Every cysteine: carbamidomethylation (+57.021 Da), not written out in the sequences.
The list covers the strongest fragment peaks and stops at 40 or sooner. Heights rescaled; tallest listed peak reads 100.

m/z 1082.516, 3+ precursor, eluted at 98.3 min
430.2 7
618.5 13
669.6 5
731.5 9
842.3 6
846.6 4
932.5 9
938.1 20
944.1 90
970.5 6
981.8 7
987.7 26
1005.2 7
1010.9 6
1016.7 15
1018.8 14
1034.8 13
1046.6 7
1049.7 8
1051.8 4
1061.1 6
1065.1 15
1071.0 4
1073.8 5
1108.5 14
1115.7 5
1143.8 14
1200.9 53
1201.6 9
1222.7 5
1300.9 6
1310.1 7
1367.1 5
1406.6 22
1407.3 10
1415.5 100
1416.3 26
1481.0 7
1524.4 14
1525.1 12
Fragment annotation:
y24^2: 1415.5
y24^3: 944.1
y21^2: 1200.9
y25^3: 987.7
y26^3: 1016.7
y19^2: 1108.5
y20^2: 1143.8
y26^2: 1524.4
y6: 618.5
y18^2: 1034.8
a8: 932.5
y7: 731.5
y27^3: 1049.7
y25^2: 1481.0
y10: 1046.6
y15^2: 842.3
y23^2: 1367.1
y12^2: 669.6
b7: 846.6
Suggested sequence: VVSMPNW[+31.9898]NAFEQQSEEYKESVIPSSVTK
Assignment confidence: 0.85
Also possible: none close
Modified residues: dioxidation on W7 | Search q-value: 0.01 | Precursor neutral mass: 3244.526 Da | Order taken from the database: N6-W7, E11-Q13, S14-E16, Y17-K18, E19-V21, P23-K28

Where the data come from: The sample comes from Staphylococcus aureus subsp. aureus str. Newman. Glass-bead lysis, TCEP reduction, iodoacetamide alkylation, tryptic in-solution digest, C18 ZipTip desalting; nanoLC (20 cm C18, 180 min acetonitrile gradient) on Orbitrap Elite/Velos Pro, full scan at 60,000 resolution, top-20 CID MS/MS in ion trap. Experimental condition: strain: Newman; material: cells; medium: chemically defined medium without methionine; treatment: methionine addition after methionine deprivation; dose: 10 mM methionine; time: 60 min after methionine addition; method: Orbitrap Elite, label-free. Cleaved with trypsin. Precursor fragmentation: CID. Fragments were measured at unit resolution, so match them within 0.5 m/z.